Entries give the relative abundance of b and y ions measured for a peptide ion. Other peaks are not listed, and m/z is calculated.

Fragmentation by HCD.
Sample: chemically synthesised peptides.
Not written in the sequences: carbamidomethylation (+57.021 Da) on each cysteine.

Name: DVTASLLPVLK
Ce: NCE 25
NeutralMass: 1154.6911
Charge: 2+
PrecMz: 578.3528
peak_mz: [769.518, 941.603, 215.103, 840.555, 456.318, 316.150, 682.486, 471.305, 569.402, 387.187, 147.113, 474.219, 260.197, 587.304, 700.388, 385.263, 420.781]
intensity: [100, 79, 52, 52, 48, 27, 27, 21, 18, 8, 6, 6, 5, 5, 5, 3, 1]
label: ["y7", "y9", "b2", "y8", "y4", "b3", "y6", "y9++", "y5", "b4", "y1", "b5", "y2", "b6", "b7", "y7++", "y8++"]

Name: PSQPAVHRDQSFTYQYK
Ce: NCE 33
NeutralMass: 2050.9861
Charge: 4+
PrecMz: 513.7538
peak_mz: [870.429, 702.346, 313.151, 580.622, 736.849, 310.176, 601.298, 786.384, 147.113, 602.297, 726.355, 481.241, 401.867, 410.203, 821.902, 185.092, 558.781, 438.235, 849.414, 372.856, 668.320, 652.318, 675.831, 494.752, 580.309, 807.887, 491.569, 484.572, 524.592, 548.271, 330.170]
intensity: [100, 83, 73, 71, 71, 70, 52, 51, 49, 39, 38, 32, 30, 25, 25, 21, 21, 20, 20, 19, 18, 15, 15, 11, 10, 10, 6, 5, 4, 4, 3]
label: ["y14++", "y5", "b3", "y14+++", "y11++", "y2", "y4", "y12++", "y1", "b11++", "b13++", "b5", "b11+++", "b4", "y13++", "b2", "b10++", "y3", "y6", "b10+++", "y10++", "y16+++", "b12++", "b9++", "b6", "b14++", "y11+++", "b13+++", "y12+++", "y13+++", "b9+++"]

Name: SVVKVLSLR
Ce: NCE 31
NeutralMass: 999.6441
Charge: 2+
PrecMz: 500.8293
peak_mz: [587.388, 715.482, 187.108, 488.319, 814.551, 407.779, 358.245, 375.235, 513.340, 286.176, 175.119, 457.313, 414.271, 626.424, 288.203]
intensity: [100, 67, 56, 56, 46, 44, 35, 16, 12, 11, 10, 5, 3, 3, 2]
label: ["y5", "y6", "b2", "y4", "y7", "y7++", "y6++", "y3", "b5", "b3", "y1", "y8++", "b4", "b6", "y2"]

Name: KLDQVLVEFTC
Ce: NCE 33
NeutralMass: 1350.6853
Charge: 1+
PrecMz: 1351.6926
peak_mz: [796.493, 697.424, 584.340, 925.535, 1072.604, 357.213, 485.272, 179.048, 280.096, 1173.651, 242.186, 427.165, 768.360, 556.207, 995.487, 655.276]
intensity: [100, 99, 83, 58, 24, 23, 23, 18, 17, 15, 8, 8, 4, 3, 3, 2]
label: ["b7", "b6", "b5", "b8", "b9", "b3", "b4", "y1", "y2", "b10", "b2", "y3", "y6", "y4", "y8", "y5"]